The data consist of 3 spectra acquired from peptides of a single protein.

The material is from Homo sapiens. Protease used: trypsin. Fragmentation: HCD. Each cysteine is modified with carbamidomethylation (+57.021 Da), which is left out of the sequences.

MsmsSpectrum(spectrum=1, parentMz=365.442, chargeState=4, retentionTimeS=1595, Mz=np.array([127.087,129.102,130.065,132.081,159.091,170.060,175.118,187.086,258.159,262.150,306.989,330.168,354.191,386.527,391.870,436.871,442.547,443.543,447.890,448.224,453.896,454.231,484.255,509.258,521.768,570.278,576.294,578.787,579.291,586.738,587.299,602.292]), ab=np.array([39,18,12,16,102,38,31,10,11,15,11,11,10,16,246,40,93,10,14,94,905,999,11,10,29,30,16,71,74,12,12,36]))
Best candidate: VWNNGRRWQSR
Assignment confidence: good, 95%
Annotation:
159.091,W immonium
175.118,y1
258.159,a2
262.150,y2
391.870,y9(3+)
453.896,y10(3+)
454.231,y10(3+) M+1
521.768,y8-NH3(2+)
578.787,y9-NH3(2+)
579.291,y9-NH3(2+) M+1
587.299,y9(2+)

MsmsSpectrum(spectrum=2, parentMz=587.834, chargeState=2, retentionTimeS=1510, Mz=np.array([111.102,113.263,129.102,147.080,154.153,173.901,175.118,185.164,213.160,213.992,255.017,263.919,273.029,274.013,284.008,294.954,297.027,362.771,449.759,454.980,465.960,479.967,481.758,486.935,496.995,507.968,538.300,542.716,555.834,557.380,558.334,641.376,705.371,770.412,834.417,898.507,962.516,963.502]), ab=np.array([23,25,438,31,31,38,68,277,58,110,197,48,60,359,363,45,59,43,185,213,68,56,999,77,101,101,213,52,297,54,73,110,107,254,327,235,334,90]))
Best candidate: VIKEM(+15.99)AAQIR
Assignment confidence: firm, 99%
Annotation:
175.118,y1
185.164,a2
213.160,b2
449.759,y8-CH4SO(2+)
481.758,y8(2+)
538.300,y9(2+)
555.834,p-CH4SO(2+)
558.334,y5
641.376,y6-CH4SO
705.371,y6
770.412,y7-CH4SO
834.417,y7
898.507,y8-CH4SO
962.516,y8

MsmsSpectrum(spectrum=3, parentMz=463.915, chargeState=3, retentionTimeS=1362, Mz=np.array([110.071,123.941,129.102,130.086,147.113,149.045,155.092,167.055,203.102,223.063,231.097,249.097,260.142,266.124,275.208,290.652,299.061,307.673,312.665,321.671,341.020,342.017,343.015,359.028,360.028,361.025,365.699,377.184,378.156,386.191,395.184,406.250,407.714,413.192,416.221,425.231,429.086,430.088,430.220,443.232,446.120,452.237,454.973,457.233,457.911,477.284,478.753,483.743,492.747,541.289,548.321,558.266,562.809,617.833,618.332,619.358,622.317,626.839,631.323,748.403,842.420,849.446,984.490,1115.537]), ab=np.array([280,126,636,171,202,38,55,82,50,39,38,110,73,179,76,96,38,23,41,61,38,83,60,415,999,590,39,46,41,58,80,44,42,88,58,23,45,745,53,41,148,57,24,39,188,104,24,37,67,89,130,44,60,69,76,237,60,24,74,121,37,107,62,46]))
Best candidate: HQFKTEAAAMKK
Assignment confidence: firm, 99%
Annotation:
110.071,H immonium
129.102,y1-H2O
130.086,y1-NH3
147.113,y1
249.097,b2-NH3
266.124,b2
275.208,y2
312.665,b5-H2O(2+)
321.671,b5(2+)
365.699,y7-H2O(2+)
377.184,b6-H2O(2+)
386.191,b6(2+)
395.184,b3-H2O
406.250,y3
413.192,b3
416.221,y8-H2O(2+)
425.231,y8(2+)
457.233,b8(2+)
457.911,p-H2O(3+)
477.284,y4
483.743,b9-H2O(2+)
492.747,b9(2+)
541.289,b4
548.321,y5
558.266,b10(2+)
562.809,y10(2+)
617.833,y11-H2O(2+)
618.332,y11-NH3(2+)
619.358,y6
622.317,b11(2+)
626.839,y11(2+)
748.403,y7
842.420,b7
849.446,y8
984.490,b9
1115.537,b10

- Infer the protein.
  Centrosomal AT-AC splicing factor (CENATAC, Q86UT8).

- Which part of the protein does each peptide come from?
  VIKEMAAQIR (147-156), VWNNGRRWQSR (303-313), HQFKTEAAAMKK (314-325).

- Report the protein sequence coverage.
  10% of the sequence (33 out of 332 residues).